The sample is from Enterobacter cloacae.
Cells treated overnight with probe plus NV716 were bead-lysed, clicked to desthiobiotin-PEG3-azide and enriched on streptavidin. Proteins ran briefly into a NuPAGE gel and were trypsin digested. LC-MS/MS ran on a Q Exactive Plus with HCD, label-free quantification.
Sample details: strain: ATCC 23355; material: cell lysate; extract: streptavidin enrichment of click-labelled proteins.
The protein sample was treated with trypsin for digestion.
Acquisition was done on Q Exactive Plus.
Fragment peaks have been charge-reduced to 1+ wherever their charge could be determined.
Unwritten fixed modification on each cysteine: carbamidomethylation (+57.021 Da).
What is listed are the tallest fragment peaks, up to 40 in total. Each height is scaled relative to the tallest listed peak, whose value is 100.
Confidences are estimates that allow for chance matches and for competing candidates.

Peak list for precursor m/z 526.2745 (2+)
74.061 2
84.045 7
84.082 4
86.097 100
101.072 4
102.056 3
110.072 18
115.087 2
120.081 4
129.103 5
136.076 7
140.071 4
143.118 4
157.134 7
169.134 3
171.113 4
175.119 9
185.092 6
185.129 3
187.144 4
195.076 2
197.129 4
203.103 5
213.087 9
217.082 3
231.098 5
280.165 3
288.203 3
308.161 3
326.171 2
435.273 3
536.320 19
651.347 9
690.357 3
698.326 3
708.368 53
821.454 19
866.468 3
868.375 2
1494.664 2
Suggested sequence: ETIGDTFLR - 99%
Precursor error: -0.1 ppm
Cleavages seen: 7 of 8
Source protein: 3-deoxy-manno-octulosonate cytidylyltransferase (kdsB, A0A7H8UIM8)
What each peak is: [(74.061, "immonium T"), (84.045, "immonium E-H2O"), (86.097, "immonium L/I"), (102.056, "a1+"), (120.081, "immonium F"), (143.118, "int. IG-CO"), (171.113, "int. IG"), (175.119, "y1+"), (203.103, "a2+"), (213.087, "b2-H2O+"), (217.082, "int. DT"), (231.098, "b2+"), (288.203, "y2+"), (435.273, "y3+"), (536.320, "y4+"), (651.347, "y5+"), (690.357, "y6-H2O+"), (708.368, "y6+"), (821.454, "y7+")]